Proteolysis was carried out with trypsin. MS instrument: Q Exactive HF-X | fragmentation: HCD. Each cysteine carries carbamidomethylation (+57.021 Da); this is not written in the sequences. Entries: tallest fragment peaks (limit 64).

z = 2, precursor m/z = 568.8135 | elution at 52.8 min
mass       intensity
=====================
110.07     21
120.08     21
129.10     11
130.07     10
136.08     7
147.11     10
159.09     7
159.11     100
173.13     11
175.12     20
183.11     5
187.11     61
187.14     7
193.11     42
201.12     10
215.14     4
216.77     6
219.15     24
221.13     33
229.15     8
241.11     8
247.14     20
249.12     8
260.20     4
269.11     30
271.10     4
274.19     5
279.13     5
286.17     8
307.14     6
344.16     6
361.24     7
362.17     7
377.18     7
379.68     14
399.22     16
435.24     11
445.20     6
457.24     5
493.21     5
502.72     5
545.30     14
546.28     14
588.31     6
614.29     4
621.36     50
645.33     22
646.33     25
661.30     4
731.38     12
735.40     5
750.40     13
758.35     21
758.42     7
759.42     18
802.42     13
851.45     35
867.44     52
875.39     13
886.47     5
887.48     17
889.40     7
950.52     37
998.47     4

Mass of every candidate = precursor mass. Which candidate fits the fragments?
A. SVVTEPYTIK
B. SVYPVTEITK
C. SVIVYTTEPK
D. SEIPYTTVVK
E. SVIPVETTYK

Best fit: A
Matches among the b and y ions: 9 for A, 4 for B, 3 for C, 1 for D and 3 for E.

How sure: confident
Assignments: y1 147.11, y2 260.20, y3 361.24, y5 621.36, y6 750.40, y7 851.45, y8 950.52, b2 187.11, b3 286.17, y1-18 129.10, a2 159.11, int. PYT-18 344.16, int. PYT 362.17, immonium Y 136.08
Looks chimeric with: TFQLGGQEVR, 2+, precursor 567.80. Ions: y1 175.12, b2 249.12, y2 274.19, b3 377.18, y5 588.31, y6 645.33, y7 758.42, y8 886.47